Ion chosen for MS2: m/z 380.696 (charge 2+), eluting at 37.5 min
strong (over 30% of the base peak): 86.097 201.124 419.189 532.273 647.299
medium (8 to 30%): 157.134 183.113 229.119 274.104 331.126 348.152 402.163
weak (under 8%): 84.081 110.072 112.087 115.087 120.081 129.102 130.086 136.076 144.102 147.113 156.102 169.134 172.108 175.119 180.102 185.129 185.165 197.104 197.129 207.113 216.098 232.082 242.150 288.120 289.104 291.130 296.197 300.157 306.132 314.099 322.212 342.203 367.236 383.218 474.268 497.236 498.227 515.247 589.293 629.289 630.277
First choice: EVANEAK [60%]; else LDSNPSK [15%]
More than one peptide fits the precursor and some of the fragments.
Identified fragments, assuming the first: 84.081 -> K-NH3 immonium | 129.102 -> y1-H2O | 130.086 -> y1-NH3 | 147.113 -> y1 | 201.124 -> a2 | 229.119 -> b2 | 300.157 -> b3 | 515.247 -> y5-NH3 | 532.273 -> y5

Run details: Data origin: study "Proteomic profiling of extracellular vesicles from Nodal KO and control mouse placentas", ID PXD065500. Sample: Mus musculus. The sample: material: placental extracellular vesicles; time: embryonic day 10.5; extract: size exclusion chromatography EVs, gel band. The proteins underwent trypsin digestion. Source instrument: Orbitrap Fusion.